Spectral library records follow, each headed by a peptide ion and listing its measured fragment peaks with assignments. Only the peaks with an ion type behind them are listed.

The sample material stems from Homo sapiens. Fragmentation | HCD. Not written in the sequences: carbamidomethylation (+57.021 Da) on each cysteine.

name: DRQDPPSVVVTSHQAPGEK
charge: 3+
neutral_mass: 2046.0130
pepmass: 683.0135
x: [1152.607, 1053.534, 954.465, 895.427, 853.422, 809.409, 796.360, 778.352, 773.879, 767.401, 766.906, 766.384, 629.325, 612.292, 576.801, 527.271, 515.221, 501.269, 497.748, 477.735, 448.217, 439.212, 430.230, 398.688, 389.678, 355.167, 147.113, 130.087, 129.102, 110.071]
ab: [21, 51, 63, 76, 33, 22, 35, 25, 17, 27, 25, 24, 20, 15, 19, 20, 100, 23, 21, 26, 33, 42, 58, 12, 19, 15, 28, 15, 28, 19]
label: ["y11", "y10", "y9", "b8", "y8", "b15 2+", "b7", "b7-H2O", "b14 2+", "y15 2+ M+1", "y15 2+", "y7", "y6", "y6-NH3", "y11 2+", "y10 2+", "b4", "y5", "b9 2+", "y9 2+", "b8 2+", "b8-H2O 2+", "y4", "b7 2+", "b7-H2O 2+", "b6 2+", "y1", "y1-NH3", "y1-H2O", "imm. H"]
Estimated confidence: firm, 99%

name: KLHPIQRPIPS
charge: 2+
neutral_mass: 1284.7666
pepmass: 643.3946
x: [1157.682, 1083.681, 1044.603, 907.541, 889.533, 810.490, 705.444, 697.404, 579.346, 542.846, 542.346, 522.804, 513.799, 495.308, 454.275, 379.247, 361.237, 351.253, 251.152, 242.188, 235.120, 224.177, 203.104, 110.072]
ab: [2, 3, 7, 100, 2, 5, 2, 4, 3, 6, 5, 42, 16, 2, 7, 36, 21, 4, 9, 5, 4, 4, 11, 11]
label: ["y10", "b9", "y9", "y8", "y8-H2O", "y7", "int(PIQRPI)", "y6", "y10 2+", "b9 2+ M+1", "b9 2+", "y9 2+", "y9-H2O 2+", "int(PIQR)", "y8 2+", "b3", "b3-H2O", "a3", "int(LH)", "b2", "int(HP)", "b2-H2O", "y2", "imm. H"]
Estimated confidence: firm, 99%